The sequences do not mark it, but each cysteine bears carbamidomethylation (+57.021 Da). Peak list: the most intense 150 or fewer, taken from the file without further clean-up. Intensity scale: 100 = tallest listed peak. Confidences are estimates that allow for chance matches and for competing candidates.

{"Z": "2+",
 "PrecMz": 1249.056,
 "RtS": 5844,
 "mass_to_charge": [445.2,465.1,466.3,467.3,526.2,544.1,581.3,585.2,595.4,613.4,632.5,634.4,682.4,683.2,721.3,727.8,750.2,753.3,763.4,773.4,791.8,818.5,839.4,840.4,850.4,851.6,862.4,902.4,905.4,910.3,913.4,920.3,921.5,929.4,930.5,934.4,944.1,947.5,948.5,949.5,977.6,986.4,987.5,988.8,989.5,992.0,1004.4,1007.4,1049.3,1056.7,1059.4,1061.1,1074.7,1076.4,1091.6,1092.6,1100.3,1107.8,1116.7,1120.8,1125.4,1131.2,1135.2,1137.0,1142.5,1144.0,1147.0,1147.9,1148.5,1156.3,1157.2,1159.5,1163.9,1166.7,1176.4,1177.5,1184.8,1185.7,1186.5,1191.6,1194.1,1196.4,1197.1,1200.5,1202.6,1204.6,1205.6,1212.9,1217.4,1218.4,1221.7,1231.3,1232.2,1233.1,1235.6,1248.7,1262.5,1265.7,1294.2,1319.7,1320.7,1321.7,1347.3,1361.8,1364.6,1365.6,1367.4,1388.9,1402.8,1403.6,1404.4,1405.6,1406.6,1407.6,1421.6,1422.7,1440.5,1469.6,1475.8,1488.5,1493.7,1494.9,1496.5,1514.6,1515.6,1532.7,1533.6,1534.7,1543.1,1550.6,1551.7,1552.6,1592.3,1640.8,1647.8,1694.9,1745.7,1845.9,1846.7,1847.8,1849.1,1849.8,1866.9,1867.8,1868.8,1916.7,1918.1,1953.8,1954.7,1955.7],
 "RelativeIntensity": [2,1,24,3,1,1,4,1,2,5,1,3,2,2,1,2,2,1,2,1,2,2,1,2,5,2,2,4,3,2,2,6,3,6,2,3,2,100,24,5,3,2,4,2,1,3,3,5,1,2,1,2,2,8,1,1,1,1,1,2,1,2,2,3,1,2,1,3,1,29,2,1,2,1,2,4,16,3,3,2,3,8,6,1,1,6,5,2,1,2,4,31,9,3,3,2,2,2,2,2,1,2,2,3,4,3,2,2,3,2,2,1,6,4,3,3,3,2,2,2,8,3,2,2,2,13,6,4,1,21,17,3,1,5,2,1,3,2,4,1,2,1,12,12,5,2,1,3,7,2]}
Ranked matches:
1. EGPPYSPEFSSGWEPPATDPHGR, 99%
PTMs: none
Molecular formula: C112H153N29O37
Monoisotopic mass: 2496.0982 Da
Measured neutral mass: 2496.097 Da
Explained peaks:
mz,ion
466.3,y4
467.3,y4 iso1
581.3,y5
613.4,b6-H2O
682.4,y6
850.4,y8
851.6,y8 iso1
929.4,y9-H2O
930.5,y9-H2O iso1
947.5,y9
948.5,y9 iso1
977.6,y18²⁺
986.4,b9-H2O
1004.4,b9
1076.4,y10
1156.3,y21²⁺
1184.8,y22²⁺
1235.6,b12
1406.6,y13
1407.6,y13 iso1
1421.6,b13
1422.7,b13 iso1
1493.7,y14
1494.9,y14 iso1
1532.7,b14-H2O
1533.6,b14-H2O iso1
1550.6,b14
1551.7,b14 iso1
1640.8,y15
1866.9,y17
1867.8,y17 iso1
1953.8,y18

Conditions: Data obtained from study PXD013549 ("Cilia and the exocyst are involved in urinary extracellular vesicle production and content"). Species sampled: Canis lupus familiaris. Recorded for this sample: strain: MDCK; material: extracellular vesicles from conditioned medium; medium: MEM with 5% exosome-depleted FBS; extract: ultracentrifugation pellet, tryptic digest. The protease here was trypsin. Acquired on LTQ Orbitrap Elite. MS2 resolution: low (0.5 m/z tolerance).